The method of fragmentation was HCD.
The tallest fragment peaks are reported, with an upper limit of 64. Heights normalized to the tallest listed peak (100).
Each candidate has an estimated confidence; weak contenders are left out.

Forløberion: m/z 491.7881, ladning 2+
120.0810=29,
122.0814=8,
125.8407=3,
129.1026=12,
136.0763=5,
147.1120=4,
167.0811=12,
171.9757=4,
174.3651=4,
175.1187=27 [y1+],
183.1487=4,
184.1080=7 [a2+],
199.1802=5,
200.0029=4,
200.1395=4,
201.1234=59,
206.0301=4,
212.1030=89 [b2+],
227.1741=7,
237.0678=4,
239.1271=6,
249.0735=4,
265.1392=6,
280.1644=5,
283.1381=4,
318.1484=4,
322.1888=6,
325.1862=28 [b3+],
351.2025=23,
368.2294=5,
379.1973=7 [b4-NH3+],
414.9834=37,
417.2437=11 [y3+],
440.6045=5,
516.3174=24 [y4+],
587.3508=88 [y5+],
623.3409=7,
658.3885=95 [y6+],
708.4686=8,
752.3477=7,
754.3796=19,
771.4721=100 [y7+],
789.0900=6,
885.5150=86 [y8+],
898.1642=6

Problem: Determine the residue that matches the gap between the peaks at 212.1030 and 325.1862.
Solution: That is a gap of 113.0832, so it matches leucine or isoleucine (L/I) (residue mass 113.0841).

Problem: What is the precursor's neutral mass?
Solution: 981.562 Da, the result of (m/z minus 1.00728) times 2.

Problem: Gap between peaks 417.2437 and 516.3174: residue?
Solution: The gap amounts to 99.0737; the matching residue is valine (V) at residue mass 99.0684.

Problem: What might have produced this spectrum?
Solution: PNLAAVLER [almost certain, 99%]